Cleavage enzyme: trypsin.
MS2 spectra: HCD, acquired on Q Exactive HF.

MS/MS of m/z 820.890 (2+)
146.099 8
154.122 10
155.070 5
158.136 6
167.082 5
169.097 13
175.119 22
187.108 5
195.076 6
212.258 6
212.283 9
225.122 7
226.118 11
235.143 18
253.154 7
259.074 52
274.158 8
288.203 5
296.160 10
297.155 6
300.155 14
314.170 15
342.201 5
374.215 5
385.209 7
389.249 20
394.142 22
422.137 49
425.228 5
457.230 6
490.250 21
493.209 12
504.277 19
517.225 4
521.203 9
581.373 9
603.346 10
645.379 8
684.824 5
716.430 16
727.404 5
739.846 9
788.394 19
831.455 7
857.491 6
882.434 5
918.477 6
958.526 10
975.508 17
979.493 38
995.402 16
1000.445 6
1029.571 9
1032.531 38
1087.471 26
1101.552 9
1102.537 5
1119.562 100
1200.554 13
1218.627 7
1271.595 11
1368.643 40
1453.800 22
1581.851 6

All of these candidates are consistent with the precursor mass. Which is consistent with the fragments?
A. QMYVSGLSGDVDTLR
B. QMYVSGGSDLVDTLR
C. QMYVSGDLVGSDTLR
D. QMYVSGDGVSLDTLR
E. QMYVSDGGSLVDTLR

QMYVSGGSDLVDTLR, candidate B. Count the b and y ions that match: 9 for A, 11 for B, 8 for C, 8 for D and 9 for E.

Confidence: fairly confident
Fragment matches:
175.119	y1
288.203	y2
389.249	y3
504.277	y4
603.346	y5
716.430	y6
831.455	y7
975.508	y9
1032.531	y10
1101.552	y11-H2O
1102.537	y11-NH3
1119.562	y11
1218.627	y12